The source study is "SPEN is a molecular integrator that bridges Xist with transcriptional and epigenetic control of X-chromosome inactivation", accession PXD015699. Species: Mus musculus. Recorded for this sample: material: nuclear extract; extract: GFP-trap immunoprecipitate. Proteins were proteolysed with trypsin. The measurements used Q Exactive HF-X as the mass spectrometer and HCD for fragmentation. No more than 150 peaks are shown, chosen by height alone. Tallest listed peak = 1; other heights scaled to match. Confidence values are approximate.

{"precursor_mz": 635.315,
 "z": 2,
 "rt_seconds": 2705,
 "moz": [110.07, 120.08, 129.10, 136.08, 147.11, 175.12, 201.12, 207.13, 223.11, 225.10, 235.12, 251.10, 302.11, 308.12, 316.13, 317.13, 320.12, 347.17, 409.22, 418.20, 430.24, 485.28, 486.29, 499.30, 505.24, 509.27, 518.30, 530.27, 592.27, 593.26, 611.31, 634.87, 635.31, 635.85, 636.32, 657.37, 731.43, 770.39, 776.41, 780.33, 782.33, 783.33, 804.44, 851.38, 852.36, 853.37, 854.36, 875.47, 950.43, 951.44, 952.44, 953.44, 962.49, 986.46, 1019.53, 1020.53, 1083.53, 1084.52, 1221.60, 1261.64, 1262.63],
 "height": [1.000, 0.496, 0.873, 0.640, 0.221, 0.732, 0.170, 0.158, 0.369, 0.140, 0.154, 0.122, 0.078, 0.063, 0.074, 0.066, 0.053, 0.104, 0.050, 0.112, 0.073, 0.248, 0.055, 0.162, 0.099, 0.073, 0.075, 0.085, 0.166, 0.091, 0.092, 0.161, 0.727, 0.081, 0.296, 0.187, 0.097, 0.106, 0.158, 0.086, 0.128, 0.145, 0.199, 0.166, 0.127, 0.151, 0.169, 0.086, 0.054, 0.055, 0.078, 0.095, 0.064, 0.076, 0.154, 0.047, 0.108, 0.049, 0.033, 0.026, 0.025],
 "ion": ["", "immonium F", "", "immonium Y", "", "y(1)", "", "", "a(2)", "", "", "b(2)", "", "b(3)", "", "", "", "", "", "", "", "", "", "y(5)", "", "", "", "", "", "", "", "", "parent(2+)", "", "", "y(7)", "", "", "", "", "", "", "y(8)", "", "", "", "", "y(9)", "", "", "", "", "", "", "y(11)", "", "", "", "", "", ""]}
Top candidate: SYGSAFSAPGAVR (confidence 99%)
Calculated mass: 1268.6149 Da
Bond coverage: 7 of 12
Taxon: Mus musculus
Order not fixed by the main ion series: S1-Y2, S7-A8, P9-V12